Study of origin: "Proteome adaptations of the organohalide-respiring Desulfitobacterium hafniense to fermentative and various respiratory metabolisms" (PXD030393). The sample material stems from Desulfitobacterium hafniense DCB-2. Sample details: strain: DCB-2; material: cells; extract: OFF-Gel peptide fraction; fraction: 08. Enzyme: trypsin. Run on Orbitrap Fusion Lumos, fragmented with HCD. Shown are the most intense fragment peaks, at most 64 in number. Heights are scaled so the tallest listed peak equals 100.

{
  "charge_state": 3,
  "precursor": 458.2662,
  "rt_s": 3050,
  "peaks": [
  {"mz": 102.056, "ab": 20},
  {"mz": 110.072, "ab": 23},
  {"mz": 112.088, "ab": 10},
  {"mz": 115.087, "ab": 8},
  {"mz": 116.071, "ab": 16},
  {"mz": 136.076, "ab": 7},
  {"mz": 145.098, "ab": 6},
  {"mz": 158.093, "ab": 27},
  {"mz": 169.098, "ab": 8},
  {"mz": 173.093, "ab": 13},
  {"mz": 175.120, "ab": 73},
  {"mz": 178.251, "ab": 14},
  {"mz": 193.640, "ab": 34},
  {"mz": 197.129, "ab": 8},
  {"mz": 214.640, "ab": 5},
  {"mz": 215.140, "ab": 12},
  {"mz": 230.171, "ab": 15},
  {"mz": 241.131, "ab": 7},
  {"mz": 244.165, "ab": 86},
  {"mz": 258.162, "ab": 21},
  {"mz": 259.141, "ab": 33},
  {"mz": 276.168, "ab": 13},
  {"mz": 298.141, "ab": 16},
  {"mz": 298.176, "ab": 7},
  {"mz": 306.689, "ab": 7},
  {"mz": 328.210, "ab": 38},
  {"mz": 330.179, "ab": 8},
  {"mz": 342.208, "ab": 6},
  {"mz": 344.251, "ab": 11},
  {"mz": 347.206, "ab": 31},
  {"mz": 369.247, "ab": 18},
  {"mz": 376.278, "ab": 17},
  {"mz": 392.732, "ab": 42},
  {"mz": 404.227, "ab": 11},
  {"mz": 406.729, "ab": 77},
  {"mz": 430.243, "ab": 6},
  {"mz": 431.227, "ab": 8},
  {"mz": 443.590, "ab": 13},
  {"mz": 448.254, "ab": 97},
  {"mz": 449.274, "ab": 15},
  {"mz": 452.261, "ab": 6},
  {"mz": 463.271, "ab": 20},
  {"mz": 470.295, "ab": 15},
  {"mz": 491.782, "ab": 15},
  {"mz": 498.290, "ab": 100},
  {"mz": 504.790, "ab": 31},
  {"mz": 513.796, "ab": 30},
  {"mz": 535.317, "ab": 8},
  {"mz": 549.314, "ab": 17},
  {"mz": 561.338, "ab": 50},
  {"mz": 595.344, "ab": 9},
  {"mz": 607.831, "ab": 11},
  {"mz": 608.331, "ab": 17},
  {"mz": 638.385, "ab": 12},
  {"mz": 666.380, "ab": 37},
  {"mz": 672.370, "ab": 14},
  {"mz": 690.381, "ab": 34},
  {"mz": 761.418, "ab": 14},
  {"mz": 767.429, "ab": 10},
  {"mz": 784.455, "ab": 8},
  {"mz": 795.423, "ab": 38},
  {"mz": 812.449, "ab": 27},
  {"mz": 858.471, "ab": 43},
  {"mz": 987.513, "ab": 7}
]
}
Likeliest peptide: [TMT6plex]-REPAEITATR
Posterior probability: 0.99
Modified residues: a TMT 6/10/11-plex tag on the N-terminus | Elemental formula: C55[13C]4H102N17[15N]O19 | Calculated monoisotopic mass: 1371.7673 Da | Bond coverage: 9 of 9 | From protein: DUF3786 domain-containing protein (Dhaf_1269, B8G1B1) | Stretches of unproven order: none
Ion assignments:
- Imm-E, 102.06
- Imm-R-17, 112.09
- int TA-28, 145.10
- y(1)-17, 158.09
- int PA, 169.10
- int TA, 173.09
- y(1), 175.12
- b(1)(2+), 193.64
- int IT-18, 197.13
- int IT, 215.14
- cleaved tag, 230.17
- b(2)(2+), 258.16
- y(2)-17, 259.14
- y(2), 276.17
- int EPA, 298.14
- b(3)-17(2+), 298.18
- b(3)(2+), 306.69
- y(3)-17, 330.18
- b(4)(2+), 342.21
- y(3), 347.21
- b(5)(2+), 406.73
- y(4)-18, 430.24
- y(4)-17, 431.23
- y(4), 448.25
- p-18(3+), 452.26
- b(6)(2+), 463.27
- b(2)-17, 498.29
- b(7)-18(2+), 504.79
- b(7)(2+), 513.80
- b(8)(2+), 549.31
- y(5), 561.34
- b(3)-17, 595.34
- b(4)-17, 666.38
- y(6)-18, 672.37
- y(6), 690.38
- y(7), 761.42
- a(5), 784.46
- b(5)-17, 795.42
- b(5), 812.45
- y(8), 858.47
- y(9), 987.51